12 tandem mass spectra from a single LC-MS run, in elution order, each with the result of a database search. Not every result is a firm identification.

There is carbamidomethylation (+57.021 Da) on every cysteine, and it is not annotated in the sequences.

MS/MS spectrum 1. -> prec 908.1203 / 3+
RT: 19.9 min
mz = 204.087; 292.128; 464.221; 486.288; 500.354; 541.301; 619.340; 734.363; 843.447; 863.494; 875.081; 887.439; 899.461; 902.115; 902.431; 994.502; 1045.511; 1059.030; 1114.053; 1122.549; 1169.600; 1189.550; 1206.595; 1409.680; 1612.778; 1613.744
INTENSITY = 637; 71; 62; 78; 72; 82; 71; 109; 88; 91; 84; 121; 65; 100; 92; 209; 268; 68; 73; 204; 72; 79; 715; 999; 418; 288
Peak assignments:
| m/z | ion |
|---|---|
| 619.340 | y5 |
| 734.363 | y6 |
| 887.439 | b15 2+ |
| 902.115 | prec-NH3 3+ |
| 994.502 | b17 2+ |
| 1045.511 | y9 |
| 1114.053 | y19-NH3 2+ |
| 1122.549 | y19 2+ |
Call: VSYQQQTLSNRQDKPVDDTENKK via the M+1 peak 0.60; else something unlisted 0.40

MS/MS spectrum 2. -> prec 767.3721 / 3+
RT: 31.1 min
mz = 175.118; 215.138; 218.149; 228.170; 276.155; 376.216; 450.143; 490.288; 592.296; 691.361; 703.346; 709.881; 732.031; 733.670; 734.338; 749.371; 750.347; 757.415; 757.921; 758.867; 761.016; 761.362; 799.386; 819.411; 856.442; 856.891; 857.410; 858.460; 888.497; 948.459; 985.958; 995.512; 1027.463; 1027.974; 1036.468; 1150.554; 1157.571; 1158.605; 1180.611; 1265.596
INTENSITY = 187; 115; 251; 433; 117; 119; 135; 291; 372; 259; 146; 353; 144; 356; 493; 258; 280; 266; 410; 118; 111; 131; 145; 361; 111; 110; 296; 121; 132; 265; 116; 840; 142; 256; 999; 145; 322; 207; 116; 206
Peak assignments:
| m/z | ion |
|---|---|
| 218.149 | y2 |
| 228.170 | b2 |
| 376.216 | y4 |
| 592.296 | y6 |
| 691.361 | y7 |
| 761.362 | prec-NH3 3+ |
| 799.386 | y15 2+ |
| 819.411 | y8 |
| 856.891 | y16 2+ |
| 948.459 | y9 |
| 985.958 | y18 2+ |
| 1027.463 | y19-H2O 2+ |
| 1027.974 | y19-H2O 2+ M+1 |
| 1036.468 | y19 2+ |
| 1150.554 | y11 |
| 1265.596 | y12 |
Call: VKTEEN[+0.9840]GFKDTTEQVSEASAK via the M+1 peak 0.90

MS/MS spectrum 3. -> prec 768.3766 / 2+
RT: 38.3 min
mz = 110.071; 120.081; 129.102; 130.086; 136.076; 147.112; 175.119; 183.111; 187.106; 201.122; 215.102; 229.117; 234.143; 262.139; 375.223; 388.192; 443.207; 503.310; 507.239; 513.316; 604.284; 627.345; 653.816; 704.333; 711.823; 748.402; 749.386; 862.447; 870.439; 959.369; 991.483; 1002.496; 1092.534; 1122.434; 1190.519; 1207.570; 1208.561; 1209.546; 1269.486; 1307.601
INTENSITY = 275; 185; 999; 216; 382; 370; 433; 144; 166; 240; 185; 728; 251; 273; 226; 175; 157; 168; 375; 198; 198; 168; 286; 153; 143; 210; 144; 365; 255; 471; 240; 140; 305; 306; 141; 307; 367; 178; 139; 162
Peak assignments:
| m/z | ion |
|---|---|
| 129.102 | y1-H2O |
| 130.086 | y1-NH3 |
| 147.112 | y1 |
| 187.106 | DV-CO internal |
| 201.122 | a2 |
| 215.102 | DV internal |
| 229.117 | b2 |
| 262.139 | y2 |
| 375.223 | y3 |
| 443.207 | b4 |
| 503.310 | y4 |
| 604.284 | y11 2+ |
| 653.816 | y12 2+ |
| 748.402 | y7 |
| 862.447 | y8 |
| 991.483 | y9 |
| 1092.534 | y10 |
| 1190.519 | y11-NH3 |
| 1207.570 | y11 |
Call: LDVDTENGGMKLDK via the M+1 peak 0.99

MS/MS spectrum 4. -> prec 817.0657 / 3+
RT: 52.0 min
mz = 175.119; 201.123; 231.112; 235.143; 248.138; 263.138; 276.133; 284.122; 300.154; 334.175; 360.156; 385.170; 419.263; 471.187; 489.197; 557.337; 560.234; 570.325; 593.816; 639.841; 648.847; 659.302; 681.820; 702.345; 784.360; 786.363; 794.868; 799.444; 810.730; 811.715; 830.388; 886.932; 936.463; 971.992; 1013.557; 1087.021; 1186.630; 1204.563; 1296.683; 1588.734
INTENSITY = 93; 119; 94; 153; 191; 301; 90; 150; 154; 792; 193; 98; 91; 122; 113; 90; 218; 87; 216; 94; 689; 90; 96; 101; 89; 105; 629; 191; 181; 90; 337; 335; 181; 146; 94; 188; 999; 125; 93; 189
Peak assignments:
| m/z | ion |
|---|---|
| 248.138 | a2 |
| 276.133 | b2 |
| 284.122 | PEG internal |
| 300.154 | EAV internal |
| 360.156 | b3-NH3 |
| 385.170 | PEGT internal |
| 489.197 | b4-NH3 |
| 560.234 | b5-NH3 |
| 659.302 | b6-NH3 |
| 681.820 | y12 2+ |
| 786.363 | y14-NH3 2+ |
| 794.868 | y14 2+ |
| 810.730 | prec-H2O 3+ |
| 830.388 | y15 2+ |
| 886.932 | y16 2+ |
| 936.463 | y17 2+ |
| 971.992 | y18 2+ |
| 1087.021 | y20 2+ |
| 1204.563 | y10 |
| 1588.734 | y14 |
Call: QFTEAVLAPEGTPGREQNFNDK via the M+1 peak 0.90

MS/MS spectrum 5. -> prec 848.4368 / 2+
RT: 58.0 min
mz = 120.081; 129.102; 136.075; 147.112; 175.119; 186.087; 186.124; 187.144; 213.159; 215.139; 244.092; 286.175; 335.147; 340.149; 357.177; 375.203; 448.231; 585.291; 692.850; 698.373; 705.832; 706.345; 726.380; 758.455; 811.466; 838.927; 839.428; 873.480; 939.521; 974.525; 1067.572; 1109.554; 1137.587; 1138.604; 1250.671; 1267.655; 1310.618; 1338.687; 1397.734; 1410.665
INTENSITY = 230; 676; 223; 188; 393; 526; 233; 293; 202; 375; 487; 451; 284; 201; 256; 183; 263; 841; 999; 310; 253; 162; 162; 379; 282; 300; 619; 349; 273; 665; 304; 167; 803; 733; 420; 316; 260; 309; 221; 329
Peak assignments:
| m/z | ion |
|---|---|
| 175.119 | y1 |
| 244.092 | b2 |
| 335.147 | y2 |
| 340.149 | b3-NH3 |
| 357.177 | b3 |
| 448.231 | y3 |
| 585.291 | y4 |
| 698.373 | y5 |
| 726.380 | y12 2+ |
| 811.466 | y6 |
| 838.927 | prec-H2O 2+ |
| 839.428 | prec-NH3 2+ |
| 939.521 | y7 |
| 1067.572 | y8 |
| 1138.604 | y9 |
| 1267.655 | y10 |
| 1338.687 | y11 |
Call: QDIAEAQQLIHICR via the M+1 peak 0.99

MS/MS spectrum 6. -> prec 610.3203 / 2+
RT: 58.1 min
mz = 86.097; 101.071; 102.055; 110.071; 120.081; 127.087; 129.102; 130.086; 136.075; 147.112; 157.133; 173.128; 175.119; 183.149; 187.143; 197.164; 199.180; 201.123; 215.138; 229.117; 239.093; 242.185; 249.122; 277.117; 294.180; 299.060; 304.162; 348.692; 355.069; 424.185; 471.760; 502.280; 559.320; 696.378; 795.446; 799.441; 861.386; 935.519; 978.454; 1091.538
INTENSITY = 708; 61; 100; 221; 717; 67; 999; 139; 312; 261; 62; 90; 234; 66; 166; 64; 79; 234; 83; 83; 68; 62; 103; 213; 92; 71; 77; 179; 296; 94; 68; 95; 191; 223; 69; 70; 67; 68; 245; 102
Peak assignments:
| m/z | ion |
|---|---|
| 86.097 | Imm-L/I |
| 102.055 | Imm-E |
| 110.071 | Imm-H |
| 120.081 | Imm-F |
| 175.119 | y1 |
| 201.123 | LD-CO internal |
| 229.117 | LD internal |
| 249.122 | a2 |
| 277.117 | b2 |
| 348.692 | y6 2+ |
| 424.185 | b3 |
| 471.760 | y8 2+ |
| 559.320 | y5 |
| 696.378 | y6 |
| 795.446 | y7 |
Call: FEFVHGVLDR via the M+1 peak 0.99

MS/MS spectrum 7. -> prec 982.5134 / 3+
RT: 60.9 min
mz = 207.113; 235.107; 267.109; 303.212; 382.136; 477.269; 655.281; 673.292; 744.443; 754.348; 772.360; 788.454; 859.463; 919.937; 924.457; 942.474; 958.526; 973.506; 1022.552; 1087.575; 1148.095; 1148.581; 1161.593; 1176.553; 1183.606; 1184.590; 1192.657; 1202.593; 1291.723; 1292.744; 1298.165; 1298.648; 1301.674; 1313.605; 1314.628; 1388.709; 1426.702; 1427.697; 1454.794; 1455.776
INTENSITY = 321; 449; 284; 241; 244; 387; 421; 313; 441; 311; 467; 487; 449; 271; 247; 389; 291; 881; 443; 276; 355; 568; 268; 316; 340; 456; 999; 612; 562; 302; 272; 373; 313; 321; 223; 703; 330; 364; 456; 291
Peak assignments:
| m/z | ion |
|---|---|
| 207.113 | a2 |
| 235.107 | b2 |
| 303.212 | y2 |
| 744.443 | y6 |
| 859.463 | y7 |
| 919.937 | b17-NH3 2+ |
| 924.457 | b9-NH3 |
| 958.526 | y8 |
| 1087.575 | y9 |
| 1148.095 | y20 2+ |
| 1183.606 | y21 2+ |
| 1184.590 | b11 |
| 1202.593 | y10 |
| 1298.165 | y23 2+ |
| 1301.674 | y11 |
| 1313.605 | b12 |
| 1388.709 | y12 |
| 1426.702 | b13 |
| 1427.697 | b13 M+1 |
Call: SFLTQAGHVNEELKSVDEVDVVNEKR via the M+3 peak 0.90

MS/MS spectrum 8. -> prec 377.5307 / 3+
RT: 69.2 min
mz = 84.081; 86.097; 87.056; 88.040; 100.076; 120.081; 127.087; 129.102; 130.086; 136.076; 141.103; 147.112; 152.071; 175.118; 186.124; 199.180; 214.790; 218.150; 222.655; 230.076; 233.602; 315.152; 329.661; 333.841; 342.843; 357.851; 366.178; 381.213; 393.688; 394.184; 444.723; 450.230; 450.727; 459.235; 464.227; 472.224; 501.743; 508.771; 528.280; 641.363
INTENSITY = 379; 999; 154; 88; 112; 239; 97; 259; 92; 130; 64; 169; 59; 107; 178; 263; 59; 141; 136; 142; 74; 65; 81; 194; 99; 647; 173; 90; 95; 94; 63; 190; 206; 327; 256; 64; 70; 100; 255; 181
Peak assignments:
| m/z | ion |
|---|---|
| 84.081 | Imm-K-NH3 |
| 86.097 | Imm-L/I |
| 87.056 | a1 |
| 129.102 | y1-H2O |
| 130.086 | y1-NH3 |
| 136.076 | Imm-Y |
| 147.112 | y1 |
| 186.124 | a2 |
| 393.688 | y6-H2O 2+ |
| 394.184 | y6-NH3 2+ |
| 450.230 | y7-H2O 2+ |
| 450.727 | y7-NH3 2+ |
| 459.235 | y7 2+ |
| 508.771 | y8 2+ |
Call: NVIEILTYK with a calcium ion in place of two protons (+37.947 Da) (unlocalised) 0.30; else something unlisted 0.70

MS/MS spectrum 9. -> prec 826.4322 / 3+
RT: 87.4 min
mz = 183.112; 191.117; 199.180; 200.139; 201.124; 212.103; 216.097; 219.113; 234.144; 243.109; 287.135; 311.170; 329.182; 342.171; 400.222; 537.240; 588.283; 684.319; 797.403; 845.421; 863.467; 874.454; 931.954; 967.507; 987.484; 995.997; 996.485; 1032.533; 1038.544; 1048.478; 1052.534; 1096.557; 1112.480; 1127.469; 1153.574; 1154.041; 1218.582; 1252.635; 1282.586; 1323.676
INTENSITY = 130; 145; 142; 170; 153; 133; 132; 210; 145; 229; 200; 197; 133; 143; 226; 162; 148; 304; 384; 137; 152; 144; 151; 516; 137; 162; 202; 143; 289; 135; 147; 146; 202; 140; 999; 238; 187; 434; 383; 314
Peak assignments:
| m/z | ion |
|---|---|
| 191.117 | a2 |
| 219.113 | b2 |
| 845.421 | y14 2+ |
| 1048.478 | y9-H2O |
Call: FALDILLPHLYIEGQYEIDGR via the M+2 peak 0.35; else AKADVENRLLDLQDVHEENLR 0.10; else something unlisted 0.55
More than one sequence is compatible with the scan.

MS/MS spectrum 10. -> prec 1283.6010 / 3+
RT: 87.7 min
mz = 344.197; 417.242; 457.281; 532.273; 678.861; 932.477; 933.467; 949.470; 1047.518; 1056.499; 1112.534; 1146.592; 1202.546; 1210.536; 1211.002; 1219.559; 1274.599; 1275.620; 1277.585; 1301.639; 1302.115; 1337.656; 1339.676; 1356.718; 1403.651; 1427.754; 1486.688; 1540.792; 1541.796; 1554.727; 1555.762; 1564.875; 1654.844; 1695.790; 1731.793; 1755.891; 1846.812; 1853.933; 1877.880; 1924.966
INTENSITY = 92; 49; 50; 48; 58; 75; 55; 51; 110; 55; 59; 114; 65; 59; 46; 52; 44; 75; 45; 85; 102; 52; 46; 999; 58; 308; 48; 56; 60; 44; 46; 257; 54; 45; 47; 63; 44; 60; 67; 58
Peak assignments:
| m/z | ion |
|---|---|
| 417.242 | y3 |
| 457.281 | b4 |
| 532.273 | y4 |
| 678.861 | y12 2+ |
| 932.477 | y8 |
| 1047.518 | y9 |
| 1056.499 | b10 |
| 1146.592 | y10 |
| 1202.546 | b11-NH3 |
| 1210.536 | b21 2+ |
| 1219.559 | b11 |
| 1339.676 | y12-NH3 |
| 1356.718 | y12 |
| 1427.754 | y13 |
| 1695.790 | y30 2+ |
Call: LNTKPDENGSYCSTM[+15.9949]ETFTNLAPIVDMAVVDLER via the M+2 peak 0.80; else LNTKPDENGSYCSTM[+15.9949]ETFTN[+0.9840]LAPIVDMAVVDLER via the M+1 peak 0.10
Deamidation and a 13C precursor both add about 1 Da.

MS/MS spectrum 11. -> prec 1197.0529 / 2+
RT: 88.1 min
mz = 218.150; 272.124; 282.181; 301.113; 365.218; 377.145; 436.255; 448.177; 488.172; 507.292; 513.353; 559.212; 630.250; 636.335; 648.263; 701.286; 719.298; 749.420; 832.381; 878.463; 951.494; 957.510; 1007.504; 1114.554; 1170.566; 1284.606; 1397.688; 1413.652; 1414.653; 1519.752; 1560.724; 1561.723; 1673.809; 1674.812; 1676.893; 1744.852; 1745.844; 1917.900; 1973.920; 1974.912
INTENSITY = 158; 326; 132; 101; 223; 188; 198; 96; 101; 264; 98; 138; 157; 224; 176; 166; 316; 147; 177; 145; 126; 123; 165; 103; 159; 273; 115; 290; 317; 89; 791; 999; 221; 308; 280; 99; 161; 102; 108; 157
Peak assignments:
| m/z | ion |
|---|---|
| 218.150 | y2 |
| 272.124 | b3 |
| 301.113 | GGDA internal |
| 365.218 | y3 |
| 377.145 | FGGD internal |
| 436.255 | y4 |
| 507.292 | y5 |
| 630.250 | b7-H2O |
| 636.335 | y6 |
| 648.263 | b7 |
| 701.286 | b8-H2O |
| 719.298 | b8 |
| 749.420 | y7 |
| 832.381 | b9 |
| 878.463 | y8 |
| 1007.504 | y9 |
| 1170.566 | y10 |
| 1284.606 | y11 |
| 1413.652 | y12 |
| 1414.653 | y12 M+1 |
| 1560.724 | y13 |
| 1561.723 | y13 M+1 |
| 1673.809 | y14 |
| 1674.812 | y14 M+1 |
| 1744.852 | y15 |
| 1745.844 | y15 M+1 |
| 1973.920 | y18 |
| 1974.912 | y18 M+1 |
Call: AAEFGGDAIFENYEELEAAFAK via the M+1 peak 0.99

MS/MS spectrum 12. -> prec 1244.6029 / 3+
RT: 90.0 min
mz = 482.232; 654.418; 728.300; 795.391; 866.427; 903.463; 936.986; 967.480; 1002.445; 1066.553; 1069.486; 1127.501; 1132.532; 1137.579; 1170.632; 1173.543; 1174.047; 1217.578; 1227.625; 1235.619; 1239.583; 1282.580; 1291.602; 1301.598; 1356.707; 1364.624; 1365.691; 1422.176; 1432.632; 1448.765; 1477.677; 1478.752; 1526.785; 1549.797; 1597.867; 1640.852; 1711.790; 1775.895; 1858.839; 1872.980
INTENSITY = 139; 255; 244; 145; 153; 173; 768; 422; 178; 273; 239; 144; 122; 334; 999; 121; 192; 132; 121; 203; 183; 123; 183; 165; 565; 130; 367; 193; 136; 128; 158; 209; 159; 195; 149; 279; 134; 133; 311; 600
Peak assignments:
| m/z | ion |
|---|---|
| 482.232 | b5 |
| 728.300 | b7 |
| 795.391 | y7 |
| 866.427 | y8 |
| 936.986 | y18 2+ |
| 967.480 | y9 |
| 1066.553 | y10 |
| 1069.486 | b10 |
| 1137.579 | y11 |
| 1239.583 | b12 |
| 1365.691 | y13 |
| 1549.797 | y15 |
| 1711.790 | b16 |
| 1775.895 | y17 |
| 1858.839 | b17 |
| 1872.980 | y18 |
Call: LSSGHDMPMIGLGTWQM[+15.9949]PPEAIEVAVTAALESGYR via the M+1 peak 0.80; else LSSGHDMPMIGLGTW[+15.9949]QMPPEAIEVAVTAALESGYR via the M+1 peak 0.05
The peaks do not settle the modification site.

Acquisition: Species of origin: Nasonia vitripennis. The protease used was trypsin. MS instrument: Q Exactive HF.